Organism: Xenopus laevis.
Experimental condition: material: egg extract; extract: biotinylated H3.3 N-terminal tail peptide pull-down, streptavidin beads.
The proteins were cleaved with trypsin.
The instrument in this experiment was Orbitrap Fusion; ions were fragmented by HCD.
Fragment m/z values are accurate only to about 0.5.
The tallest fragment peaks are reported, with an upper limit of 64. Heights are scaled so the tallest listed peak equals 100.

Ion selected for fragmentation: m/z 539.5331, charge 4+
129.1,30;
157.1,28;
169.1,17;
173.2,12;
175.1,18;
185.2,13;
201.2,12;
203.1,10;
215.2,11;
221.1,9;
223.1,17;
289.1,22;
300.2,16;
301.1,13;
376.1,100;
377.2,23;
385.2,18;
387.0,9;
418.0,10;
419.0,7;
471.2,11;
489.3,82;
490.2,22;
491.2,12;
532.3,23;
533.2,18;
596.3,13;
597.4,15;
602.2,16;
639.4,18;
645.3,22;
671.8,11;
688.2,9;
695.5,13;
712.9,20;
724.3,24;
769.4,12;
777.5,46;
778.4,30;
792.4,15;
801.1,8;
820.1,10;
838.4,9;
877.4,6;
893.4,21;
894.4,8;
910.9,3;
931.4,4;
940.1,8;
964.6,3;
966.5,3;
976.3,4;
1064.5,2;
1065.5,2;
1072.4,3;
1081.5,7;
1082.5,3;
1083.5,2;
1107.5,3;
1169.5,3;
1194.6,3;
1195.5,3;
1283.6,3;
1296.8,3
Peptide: IRDPNQGGKDITEEILSGGR
Confidence in the match: near certain
Modified residues: none
Calculated monoisotopic mass: 2154.1029 Da
Precursor mass error: +0.2 ppm
Intensity explained: 56%
Bonds covered: 14 of 19
Fragment matches: y1-H2O = 157.1 | y1 = 175.1 | y2-NH3 = 215.2 | y3 = 289.1 | y4 = 376.1 | y4 isotope = 377.2 | b3 = 385.2 | y5-H2O = 471.2 | y5 = 489.3 | y5 isotope = 490.2 | b10-H2O++ = 532.3 | b5 = 596.3 | y6 = 602.2 | b12-H2O++ = 639.4 | y13++ = 688.2 | b13++ = 712.9 | b6 = 724.3 | b14++ = 777.5 | b8 = 838.4 | b9 = 966.5 | b10-NH3 = 1064.5 | b10 = 1081.5 | b10 isotope = 1082.5 | b11 = 1194.6 | b11 isotope = 1195.5